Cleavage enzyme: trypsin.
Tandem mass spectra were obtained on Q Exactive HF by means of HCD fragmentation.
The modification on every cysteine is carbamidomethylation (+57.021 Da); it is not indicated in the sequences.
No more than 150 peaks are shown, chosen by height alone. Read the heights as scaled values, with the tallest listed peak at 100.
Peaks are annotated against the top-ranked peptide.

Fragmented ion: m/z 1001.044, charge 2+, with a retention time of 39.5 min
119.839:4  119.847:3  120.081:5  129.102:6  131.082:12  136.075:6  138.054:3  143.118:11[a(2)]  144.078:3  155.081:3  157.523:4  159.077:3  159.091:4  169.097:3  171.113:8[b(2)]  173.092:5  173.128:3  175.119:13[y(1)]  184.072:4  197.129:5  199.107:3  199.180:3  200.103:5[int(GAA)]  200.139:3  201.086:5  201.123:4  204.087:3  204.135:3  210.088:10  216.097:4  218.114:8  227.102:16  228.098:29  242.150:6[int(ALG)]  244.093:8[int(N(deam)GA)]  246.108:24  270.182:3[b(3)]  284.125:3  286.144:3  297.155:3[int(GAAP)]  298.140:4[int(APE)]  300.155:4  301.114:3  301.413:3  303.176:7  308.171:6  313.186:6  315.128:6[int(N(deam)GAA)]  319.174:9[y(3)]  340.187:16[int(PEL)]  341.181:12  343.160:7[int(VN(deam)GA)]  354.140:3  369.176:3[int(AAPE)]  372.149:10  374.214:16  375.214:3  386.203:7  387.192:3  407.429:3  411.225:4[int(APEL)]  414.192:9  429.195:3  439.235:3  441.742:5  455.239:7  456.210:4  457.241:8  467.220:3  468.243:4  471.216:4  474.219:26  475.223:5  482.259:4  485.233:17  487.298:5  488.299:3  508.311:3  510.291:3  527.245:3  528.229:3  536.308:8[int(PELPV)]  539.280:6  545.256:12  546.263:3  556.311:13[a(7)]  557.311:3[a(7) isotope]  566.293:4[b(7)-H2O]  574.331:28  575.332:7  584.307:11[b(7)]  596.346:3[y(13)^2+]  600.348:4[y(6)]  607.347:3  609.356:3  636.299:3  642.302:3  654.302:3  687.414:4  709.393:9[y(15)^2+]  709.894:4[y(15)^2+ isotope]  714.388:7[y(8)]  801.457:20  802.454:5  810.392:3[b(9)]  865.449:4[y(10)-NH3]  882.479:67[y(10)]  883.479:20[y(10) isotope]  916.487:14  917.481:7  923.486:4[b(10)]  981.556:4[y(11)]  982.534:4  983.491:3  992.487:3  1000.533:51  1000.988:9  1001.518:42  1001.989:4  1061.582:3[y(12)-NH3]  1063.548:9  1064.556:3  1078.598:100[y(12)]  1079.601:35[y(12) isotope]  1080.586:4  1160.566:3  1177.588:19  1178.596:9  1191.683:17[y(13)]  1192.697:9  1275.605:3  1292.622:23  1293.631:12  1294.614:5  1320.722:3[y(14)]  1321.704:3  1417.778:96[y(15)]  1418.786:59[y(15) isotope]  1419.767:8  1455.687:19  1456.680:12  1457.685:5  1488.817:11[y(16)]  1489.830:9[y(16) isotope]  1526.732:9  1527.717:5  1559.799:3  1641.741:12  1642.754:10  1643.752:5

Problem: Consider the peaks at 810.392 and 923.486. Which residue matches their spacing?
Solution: Observed difference: 113.094. Matching residue: leucine or isoleucine (L/I). Residue mass: 113.084.

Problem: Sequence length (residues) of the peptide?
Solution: 22 residues long.

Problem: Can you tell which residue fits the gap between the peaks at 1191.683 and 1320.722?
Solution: The gap comes to 129.039. The residue that fits is glutamate (E), residue mass 129.043.

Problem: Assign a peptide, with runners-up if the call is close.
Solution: GIVN(deam)GAAPELPVPAGGPALGSR
Probability correct: 95%
Also possible: none in contention

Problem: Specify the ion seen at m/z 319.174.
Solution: mz=319.174; ion=y(3); description=the last 3 residues (GSR), charge 1+